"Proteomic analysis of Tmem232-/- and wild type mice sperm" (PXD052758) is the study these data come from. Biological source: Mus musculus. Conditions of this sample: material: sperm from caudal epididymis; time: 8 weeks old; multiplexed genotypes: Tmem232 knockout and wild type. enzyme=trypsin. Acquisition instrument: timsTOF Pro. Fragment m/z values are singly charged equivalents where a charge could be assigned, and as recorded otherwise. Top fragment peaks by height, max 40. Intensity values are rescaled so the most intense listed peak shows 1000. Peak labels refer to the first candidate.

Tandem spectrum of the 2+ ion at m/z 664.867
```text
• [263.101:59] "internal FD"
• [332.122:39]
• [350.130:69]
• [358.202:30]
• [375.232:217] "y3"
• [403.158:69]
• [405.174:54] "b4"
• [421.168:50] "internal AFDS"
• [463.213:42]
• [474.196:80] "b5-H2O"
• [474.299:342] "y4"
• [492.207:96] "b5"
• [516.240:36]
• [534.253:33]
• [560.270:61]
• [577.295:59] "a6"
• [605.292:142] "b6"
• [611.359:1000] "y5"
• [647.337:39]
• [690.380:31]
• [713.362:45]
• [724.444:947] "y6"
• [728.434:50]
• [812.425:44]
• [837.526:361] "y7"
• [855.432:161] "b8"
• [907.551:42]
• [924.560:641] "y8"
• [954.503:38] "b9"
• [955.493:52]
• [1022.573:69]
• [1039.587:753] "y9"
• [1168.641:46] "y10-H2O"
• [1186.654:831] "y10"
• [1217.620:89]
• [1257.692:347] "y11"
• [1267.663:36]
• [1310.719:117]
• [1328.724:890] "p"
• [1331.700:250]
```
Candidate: AAFDSLLHVTVR
Estimated confidence: firm, 99%
Modified residues: none | Chemical formula: C60H97N17O17 | Theoretical neutral mass: 1327.7248 Da | Intensity explained: 85% | Bonds covered: 9 of 11 | Measured neutral mass: 1327.719 Da | Order taken from the database: T10-R12